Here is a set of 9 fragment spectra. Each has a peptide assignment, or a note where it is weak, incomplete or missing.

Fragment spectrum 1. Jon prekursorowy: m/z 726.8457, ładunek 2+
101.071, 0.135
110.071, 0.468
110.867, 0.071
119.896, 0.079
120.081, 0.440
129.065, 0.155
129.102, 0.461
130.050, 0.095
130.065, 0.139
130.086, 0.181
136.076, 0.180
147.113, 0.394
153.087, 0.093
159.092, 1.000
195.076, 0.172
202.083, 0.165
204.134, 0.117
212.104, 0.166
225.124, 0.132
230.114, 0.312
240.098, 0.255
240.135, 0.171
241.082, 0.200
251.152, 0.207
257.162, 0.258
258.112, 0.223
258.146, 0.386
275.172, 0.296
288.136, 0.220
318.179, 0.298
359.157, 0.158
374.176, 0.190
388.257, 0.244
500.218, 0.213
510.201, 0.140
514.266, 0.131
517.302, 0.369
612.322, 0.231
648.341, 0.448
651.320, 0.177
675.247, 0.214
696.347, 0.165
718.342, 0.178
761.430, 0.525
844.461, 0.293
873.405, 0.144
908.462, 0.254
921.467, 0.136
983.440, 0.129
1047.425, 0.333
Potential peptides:
- QETWM(+15.99)LMELQK, probability 99%
Molecular formula: C63H101N15O20S2
Monoisotopic mass: 1451.6789 Da
Precursor error: -1.4 ppm
Explained intensity: 62%
Cleavages seen: 9 of 10
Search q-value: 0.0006
Explained peaks: 159.092 imm. W, 761.430 y6, 129.102 y1-H2O, 648.341 y5, 147.113 y1, 258.146 y2-NH3, 517.302 y4, 1047.425 b8-H2O, 230.114 a2, 275.172 y2, 844.461 y7-CH4SO, 257.162 y2-H2O, 240.098 b2-H2O, 908.462 y7, 388.257 y3, 258.112 b2, 288.136 TW internal, 675.247 b5-NH3, 241.082 b2-NH3, 374.176 LME internal, 130.086 y1-NH3, 718.342 precursor-NH3(2+), 359.157 b3, 101.071 a1

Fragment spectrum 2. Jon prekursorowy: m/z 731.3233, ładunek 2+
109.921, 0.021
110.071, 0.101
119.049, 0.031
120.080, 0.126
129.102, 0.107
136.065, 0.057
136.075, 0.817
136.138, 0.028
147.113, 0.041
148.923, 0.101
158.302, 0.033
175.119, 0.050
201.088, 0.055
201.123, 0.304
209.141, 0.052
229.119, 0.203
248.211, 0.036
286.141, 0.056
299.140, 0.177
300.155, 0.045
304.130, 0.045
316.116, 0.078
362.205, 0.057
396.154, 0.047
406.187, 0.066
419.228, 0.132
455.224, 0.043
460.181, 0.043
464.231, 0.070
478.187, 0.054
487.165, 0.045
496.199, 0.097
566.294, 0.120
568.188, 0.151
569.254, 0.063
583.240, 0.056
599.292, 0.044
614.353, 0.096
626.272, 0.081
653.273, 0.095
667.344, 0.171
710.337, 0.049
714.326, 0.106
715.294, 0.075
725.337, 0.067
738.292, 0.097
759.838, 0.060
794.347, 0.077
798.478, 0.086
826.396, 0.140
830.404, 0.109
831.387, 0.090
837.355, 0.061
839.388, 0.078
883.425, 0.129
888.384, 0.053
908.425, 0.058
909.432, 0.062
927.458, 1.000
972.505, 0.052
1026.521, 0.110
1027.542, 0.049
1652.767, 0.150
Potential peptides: unidentified

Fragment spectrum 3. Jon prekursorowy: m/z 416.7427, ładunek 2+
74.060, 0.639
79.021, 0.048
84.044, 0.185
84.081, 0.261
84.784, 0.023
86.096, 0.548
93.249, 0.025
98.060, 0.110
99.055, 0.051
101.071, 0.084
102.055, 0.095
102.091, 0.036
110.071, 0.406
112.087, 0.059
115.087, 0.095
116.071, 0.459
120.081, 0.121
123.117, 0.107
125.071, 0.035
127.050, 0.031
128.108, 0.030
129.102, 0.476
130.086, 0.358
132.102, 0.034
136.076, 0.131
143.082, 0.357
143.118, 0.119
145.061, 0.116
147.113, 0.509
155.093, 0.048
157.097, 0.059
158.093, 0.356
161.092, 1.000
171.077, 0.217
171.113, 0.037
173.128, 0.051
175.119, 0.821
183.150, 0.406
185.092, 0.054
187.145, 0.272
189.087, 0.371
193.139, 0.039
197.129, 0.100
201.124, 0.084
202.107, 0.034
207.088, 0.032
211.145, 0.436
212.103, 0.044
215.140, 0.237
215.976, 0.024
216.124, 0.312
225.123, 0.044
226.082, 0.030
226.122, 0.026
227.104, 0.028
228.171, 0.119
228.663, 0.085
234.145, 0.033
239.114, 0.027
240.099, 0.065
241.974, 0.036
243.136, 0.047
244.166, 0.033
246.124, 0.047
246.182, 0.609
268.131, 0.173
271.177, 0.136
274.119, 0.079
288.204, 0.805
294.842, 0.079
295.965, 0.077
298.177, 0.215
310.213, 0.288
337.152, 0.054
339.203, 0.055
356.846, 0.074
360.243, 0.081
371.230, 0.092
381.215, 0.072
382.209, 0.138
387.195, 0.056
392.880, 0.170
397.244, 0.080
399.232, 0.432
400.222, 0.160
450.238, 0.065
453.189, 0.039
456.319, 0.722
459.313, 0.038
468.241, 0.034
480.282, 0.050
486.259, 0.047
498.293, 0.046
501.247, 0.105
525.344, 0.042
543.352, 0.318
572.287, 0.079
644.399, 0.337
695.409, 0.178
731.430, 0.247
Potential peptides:
- TSTSPIVK, probability 90%
Molecular formula: C36H65N9O13
Monoisotopic mass: 831.4702 Da
Precursor error: +0.8 ppm
Explained intensity: 43%
Cleavages seen: 6 of 7
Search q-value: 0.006
Explained peaks: 161.092 a2, 456.319 y4, 74.060 a1, 246.182 y2, 86.096 imm. L/I, 147.113 y1, 129.102 y1-H2O, 189.087 b2, 130.086 y1-NH3, 644.399 y6, 543.352 y5, 310.213 PIV internal, 84.081 imm. K-NH3, 731.430 y7, 171.077 b2-H2O, 298.177 SPI internal, 228.171 y2-H2O, 228.663 y4(2+), 397.244 SPIV internal, 525.344 y5-H2O

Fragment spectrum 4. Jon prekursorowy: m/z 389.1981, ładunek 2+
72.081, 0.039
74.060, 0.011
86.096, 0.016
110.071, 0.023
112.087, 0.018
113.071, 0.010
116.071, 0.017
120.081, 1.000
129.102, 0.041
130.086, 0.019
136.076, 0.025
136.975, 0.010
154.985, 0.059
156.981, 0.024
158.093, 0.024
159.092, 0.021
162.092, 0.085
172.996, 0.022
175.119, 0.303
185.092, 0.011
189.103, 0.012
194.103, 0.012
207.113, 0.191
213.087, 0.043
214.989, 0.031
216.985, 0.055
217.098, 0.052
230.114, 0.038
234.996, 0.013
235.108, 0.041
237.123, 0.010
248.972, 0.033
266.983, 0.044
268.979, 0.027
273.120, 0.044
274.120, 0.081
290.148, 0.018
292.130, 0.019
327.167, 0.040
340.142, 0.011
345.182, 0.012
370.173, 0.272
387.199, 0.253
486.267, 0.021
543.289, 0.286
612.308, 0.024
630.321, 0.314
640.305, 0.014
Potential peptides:
- FSGVPDR, probability 95%
Molecular formula: C34H52N10O11
Monoisotopic mass: 776.3817 Da
Precursor error: -0.1 ppm
Explained intensity: 81%
Cleavages seen: 6 of 6
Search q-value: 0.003
Explained peaks: 120.081 imm. F, 630.321 y6, 175.119 y1, 543.289 y5, 370.173 y3-NH3, 387.199 y3, 207.113 a2, 274.120 b3-H2O, 217.098 b2-H2O, 273.120 y2-NH3, 213.087 PD internal, 235.108 b2, 72.081 imm. V, 612.308 y6-H2O, 158.093 y1-NH3, 486.267 y4, 292.130 b3, 290.148 y2, 112.087 imm. R-NH3, 185.092 PD-CO internal

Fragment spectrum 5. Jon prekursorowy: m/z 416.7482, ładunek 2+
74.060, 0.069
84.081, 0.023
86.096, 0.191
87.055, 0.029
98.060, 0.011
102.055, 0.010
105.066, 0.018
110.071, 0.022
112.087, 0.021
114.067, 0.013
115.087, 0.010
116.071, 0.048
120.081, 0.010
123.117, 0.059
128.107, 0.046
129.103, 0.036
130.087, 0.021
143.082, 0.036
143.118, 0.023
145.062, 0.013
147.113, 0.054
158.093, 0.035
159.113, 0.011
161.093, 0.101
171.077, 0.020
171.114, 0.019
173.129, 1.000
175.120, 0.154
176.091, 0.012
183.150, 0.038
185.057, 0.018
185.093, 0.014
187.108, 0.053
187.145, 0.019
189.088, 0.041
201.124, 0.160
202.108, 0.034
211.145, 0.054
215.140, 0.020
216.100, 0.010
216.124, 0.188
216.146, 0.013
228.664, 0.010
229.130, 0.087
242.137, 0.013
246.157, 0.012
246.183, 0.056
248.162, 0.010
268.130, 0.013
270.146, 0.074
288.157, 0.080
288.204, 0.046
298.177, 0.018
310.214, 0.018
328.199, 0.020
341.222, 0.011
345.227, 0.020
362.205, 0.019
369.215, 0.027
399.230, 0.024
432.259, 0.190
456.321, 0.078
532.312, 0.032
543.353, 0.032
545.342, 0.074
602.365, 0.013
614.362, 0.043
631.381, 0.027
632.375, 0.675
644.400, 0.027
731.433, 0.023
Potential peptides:
- SISISVAR, probability 90%
Molecular formula: C35H65N11O12
Monoisotopic mass: 831.4814 Da
Precursor error: +0.5 ppm
Explained intensity: 65%
Cleavages seen: 6 of 7
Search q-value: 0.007
Explained peaks: 173.129 a2, 632.375 y6, 86.096 imm. L/I, 432.259 y4, 201.124 b2, 175.120 y1, 229.130 y2-NH3, 288.157 b3, 545.342 y5, 270.146 b3-H2O, 187.108 SV internal, 614.362 y6-H2O, 158.093 y1-NH3, 143.118 VA-CO internal, 112.087 imm. R-NH3, 328.199 y3-NH3, 345.227 y3, 171.114 VA internal, 246.157 y2, 159.113 SV-CO internal

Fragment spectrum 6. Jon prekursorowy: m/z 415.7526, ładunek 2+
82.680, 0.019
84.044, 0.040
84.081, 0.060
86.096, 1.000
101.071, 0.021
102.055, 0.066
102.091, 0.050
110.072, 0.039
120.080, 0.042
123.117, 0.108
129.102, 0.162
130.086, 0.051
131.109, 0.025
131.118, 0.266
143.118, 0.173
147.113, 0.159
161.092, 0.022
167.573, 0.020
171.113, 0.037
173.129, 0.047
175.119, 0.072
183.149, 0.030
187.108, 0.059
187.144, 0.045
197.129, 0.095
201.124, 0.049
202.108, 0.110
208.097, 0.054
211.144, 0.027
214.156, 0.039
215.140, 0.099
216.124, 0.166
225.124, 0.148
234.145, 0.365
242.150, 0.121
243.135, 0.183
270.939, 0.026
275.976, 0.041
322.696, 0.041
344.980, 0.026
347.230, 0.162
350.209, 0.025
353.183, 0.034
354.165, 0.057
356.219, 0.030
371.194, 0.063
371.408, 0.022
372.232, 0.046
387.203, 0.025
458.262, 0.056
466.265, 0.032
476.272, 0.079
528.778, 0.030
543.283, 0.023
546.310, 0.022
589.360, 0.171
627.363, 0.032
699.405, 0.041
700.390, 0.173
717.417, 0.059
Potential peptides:
- LQLELSK, probability 98%
Molecular formula: C37H67N9O12
Monoisotopic mass: 829.4909 Da
Precursor error: -0.3 ppm
Explained intensity: 66%
Cleavages seen: 6 of 6
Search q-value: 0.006
Explained peaks: 86.096 imm. L/I, 234.145 y2, 243.135 LE internal, 700.390 y6-NH3, 589.360 y5, 347.230 y3, 129.102 y1-H2O, 147.113 y1, 225.124 b2-NH3, 242.150 b2, 215.140 LE-CO internal, 476.272 y4, 102.055 imm. E, 371.194 QLE internal, 84.081 imm. K-NH3, 717.417 y6, 458.262 y4-H2O, 130.086 y1-NH3, 201.124 LS internal, 173.129 LS-CO internal, 699.405 y6-H2O, 84.044 imm. E-H2O, 214.156 a2, 353.183 QLE-H2O internal, 466.265 b4-H2O, 356.219 LEL internal, 350.209 y6-H2O(2+), 101.071 imm. Q

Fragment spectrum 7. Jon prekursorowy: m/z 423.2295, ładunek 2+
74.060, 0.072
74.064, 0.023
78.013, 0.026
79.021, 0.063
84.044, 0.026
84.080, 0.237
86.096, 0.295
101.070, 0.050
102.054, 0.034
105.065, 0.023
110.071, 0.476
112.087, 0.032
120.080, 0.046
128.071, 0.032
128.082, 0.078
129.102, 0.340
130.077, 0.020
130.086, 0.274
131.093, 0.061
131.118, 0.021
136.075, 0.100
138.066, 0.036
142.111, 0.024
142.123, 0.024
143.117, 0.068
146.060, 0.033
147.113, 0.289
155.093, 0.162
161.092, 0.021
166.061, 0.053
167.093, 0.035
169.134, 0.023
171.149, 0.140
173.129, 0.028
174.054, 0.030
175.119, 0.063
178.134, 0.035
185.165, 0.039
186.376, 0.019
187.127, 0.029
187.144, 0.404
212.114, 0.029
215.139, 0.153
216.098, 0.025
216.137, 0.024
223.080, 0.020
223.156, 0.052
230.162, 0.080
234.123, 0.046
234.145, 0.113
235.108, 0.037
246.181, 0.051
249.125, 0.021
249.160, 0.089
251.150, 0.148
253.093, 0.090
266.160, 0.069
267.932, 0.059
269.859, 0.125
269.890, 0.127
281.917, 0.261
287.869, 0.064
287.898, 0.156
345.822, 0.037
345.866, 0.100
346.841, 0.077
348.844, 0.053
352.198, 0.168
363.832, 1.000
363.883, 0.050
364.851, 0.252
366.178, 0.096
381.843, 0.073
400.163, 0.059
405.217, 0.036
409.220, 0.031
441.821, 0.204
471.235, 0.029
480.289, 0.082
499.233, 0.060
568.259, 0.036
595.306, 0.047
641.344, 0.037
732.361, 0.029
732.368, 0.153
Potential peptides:
- LHDFVSK, probability 55%
Explained peaks: 110.071 imm. H, 129.102 y1-H2O, 86.096 imm. L/I, 147.113 y1, 130.086 y1-NH3, 84.080 imm. K-NH3, 732.368 y6, 251.150 b2, 234.145 y2, 366.178 b3, 499.233 HDFV internal, 400.163 HDF internal, 223.156 a2, 595.306 y5, 120.080 imm. F, 216.137 y2-H2O

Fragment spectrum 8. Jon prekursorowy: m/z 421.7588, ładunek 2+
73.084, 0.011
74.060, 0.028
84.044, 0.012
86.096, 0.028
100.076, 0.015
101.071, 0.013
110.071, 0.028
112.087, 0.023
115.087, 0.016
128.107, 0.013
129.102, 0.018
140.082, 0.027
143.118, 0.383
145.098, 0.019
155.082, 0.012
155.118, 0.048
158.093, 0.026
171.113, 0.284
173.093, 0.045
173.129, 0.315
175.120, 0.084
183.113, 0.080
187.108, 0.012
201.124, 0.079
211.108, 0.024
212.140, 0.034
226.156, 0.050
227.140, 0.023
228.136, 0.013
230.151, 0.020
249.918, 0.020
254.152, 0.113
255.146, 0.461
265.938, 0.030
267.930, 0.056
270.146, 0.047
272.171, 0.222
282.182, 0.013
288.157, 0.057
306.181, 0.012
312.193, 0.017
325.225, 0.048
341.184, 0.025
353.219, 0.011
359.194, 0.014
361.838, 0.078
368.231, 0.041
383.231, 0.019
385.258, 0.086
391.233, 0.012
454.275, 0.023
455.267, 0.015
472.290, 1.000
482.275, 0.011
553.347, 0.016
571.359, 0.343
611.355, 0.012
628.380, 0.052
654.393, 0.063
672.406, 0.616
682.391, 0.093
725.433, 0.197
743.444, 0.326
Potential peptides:
- VATVSLPR, probability 99%
Molecular formula: C37H67N11O11
Monoisotopic mass: 841.5022 Da
Precursor error: +1.1 ppm
Explained intensity: 86%
Cleavages seen: 7 of 7
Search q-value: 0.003
Explained peaks: 472.290 y4, 672.406 y6, 255.146 y2-NH3, 143.118 a2, 571.359 y5, 743.444 y7, 173.129 TV-CO internal, 171.113 b2, 272.171 y2, 725.433 y7-H2O, 254.152 b3-H2O, 385.258 y3, 175.120 y1, 183.113 TV-H2O internal, 201.124 TV internal, 654.393 y6-H2O, 288.157 TVS internal, 270.146 TVS-H2O internal, 173.093 AT internal, 368.231 y3-NH3, 74.060 imm. T, 86.096 imm. L/I, 158.093 y1-NH3, 454.275 y4-H2O, 112.087 imm. R-NH3, 145.098 AT-CO internal, 553.347 y5-H2O, 455.267 y4-NH3, 359.194 ATVS internal, 228.136 y4-NH3(2+), 187.108 VS internal, 155.082 AT-H2O internal, 353.219 b4-H2O

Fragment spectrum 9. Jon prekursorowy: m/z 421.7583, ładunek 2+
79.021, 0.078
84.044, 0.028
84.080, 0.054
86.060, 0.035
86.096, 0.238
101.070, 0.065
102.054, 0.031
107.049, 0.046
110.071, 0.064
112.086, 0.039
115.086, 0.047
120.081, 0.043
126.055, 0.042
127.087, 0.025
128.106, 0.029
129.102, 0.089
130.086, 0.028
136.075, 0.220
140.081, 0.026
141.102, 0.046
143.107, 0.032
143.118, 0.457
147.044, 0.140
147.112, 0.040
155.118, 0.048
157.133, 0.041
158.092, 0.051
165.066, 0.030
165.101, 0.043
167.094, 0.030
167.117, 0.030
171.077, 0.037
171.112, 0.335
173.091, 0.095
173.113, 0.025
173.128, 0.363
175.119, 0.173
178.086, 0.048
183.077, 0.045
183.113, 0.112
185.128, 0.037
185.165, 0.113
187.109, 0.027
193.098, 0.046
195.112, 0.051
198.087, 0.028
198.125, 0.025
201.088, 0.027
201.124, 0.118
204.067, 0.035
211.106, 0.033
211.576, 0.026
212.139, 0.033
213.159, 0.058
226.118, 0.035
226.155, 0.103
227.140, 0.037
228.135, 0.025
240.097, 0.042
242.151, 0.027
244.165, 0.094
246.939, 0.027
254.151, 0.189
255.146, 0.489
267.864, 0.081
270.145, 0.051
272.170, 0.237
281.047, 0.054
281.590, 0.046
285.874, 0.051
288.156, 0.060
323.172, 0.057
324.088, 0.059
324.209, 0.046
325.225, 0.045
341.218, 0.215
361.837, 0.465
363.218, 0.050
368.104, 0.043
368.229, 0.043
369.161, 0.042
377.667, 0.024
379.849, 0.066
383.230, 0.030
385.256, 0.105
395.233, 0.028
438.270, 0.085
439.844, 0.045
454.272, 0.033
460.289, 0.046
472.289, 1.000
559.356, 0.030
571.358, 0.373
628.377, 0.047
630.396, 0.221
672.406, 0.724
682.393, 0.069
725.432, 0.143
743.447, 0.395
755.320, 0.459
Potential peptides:
- VATVSLPR, probability 99%
Molecular formula: C37H67N11O11
Monoisotopic mass: 841.5022 Da
Precursor error: -0.1 ppm
Explained intensity: 56%
Cleavages seen: 7 of 7
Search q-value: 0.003
Explained peaks: 472.289 y4, 672.406 y6, 255.146 y2-NH3, 143.118 a2, 743.447 y7, 571.358 y5, 173.128 TV-CO internal, 171.112 b2, 86.096 imm. L/I, 272.170 y2, 254.151 b3-H2O, 175.119 y1, 725.432 y7-H2O, 201.124 TV internal, 183.113 TV-H2O internal, 385.256 y3, 173.091 AT internal, 244.165 a3, 288.156 TVS internal, 270.145 TVS-H2O internal, 158.092 y1-NH3, 363.218 y7-H2O(2+), 368.229 y3-NH3, 112.086 imm. R-NH3, 454.272 y4-H2O, 187.109 VS internal, 228.135 y4-NH3(2+)

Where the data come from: The sample originates from Homo sapiens. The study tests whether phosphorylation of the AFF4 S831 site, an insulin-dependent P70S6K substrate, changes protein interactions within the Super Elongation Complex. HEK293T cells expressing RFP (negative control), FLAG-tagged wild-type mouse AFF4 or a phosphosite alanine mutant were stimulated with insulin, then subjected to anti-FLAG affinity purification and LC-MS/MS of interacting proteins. Protease: trypsin. Mass spectrometer: Orbitrap Fusion Lumos. Charge deconvolution was applied to those fragments whose charge was readable.